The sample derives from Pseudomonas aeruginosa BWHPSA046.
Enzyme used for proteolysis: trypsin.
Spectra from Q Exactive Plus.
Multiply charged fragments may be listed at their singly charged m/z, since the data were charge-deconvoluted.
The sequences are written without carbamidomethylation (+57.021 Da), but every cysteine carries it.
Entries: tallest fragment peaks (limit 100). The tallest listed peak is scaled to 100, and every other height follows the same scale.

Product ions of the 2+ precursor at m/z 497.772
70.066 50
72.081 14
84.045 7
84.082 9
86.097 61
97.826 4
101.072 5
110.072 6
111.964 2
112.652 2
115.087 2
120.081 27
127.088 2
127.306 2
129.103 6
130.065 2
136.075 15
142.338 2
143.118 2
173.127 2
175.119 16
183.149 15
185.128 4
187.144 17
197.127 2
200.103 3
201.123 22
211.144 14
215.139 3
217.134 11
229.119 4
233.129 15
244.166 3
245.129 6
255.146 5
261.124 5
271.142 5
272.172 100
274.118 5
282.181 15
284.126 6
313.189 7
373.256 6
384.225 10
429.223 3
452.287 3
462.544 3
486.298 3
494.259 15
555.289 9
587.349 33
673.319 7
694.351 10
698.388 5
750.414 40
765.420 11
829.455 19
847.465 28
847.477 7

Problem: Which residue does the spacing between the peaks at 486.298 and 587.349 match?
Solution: With a residue mass of 101.048, threonine (T) matches the gap of 101.051.

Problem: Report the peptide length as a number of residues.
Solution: It contains 8 residues.

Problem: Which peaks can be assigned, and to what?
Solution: 70.066: imm. P | 86.097: imm. L/I | 120.081: imm. F | 136.075: imm. Y | 175.119: y1 | 183.149: int. LP-CO | 187.144: int. TL-CO | 197.127: int. TL-H2O | 211.144: int. LP | 215.139: int. TL | 217.134: a2 | 233.129: int. PY-CO | 245.129: b2 | 255.146: y2-NH3 | 261.124: int. PY | 272.172: y2 | 486.298: y4 | 587.349: y5 | 750.414: y6 | 829.455: y7-H2O | 847.465: y7

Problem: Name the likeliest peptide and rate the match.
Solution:
  FPYTTLPR: confident

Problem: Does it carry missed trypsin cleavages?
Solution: Zero.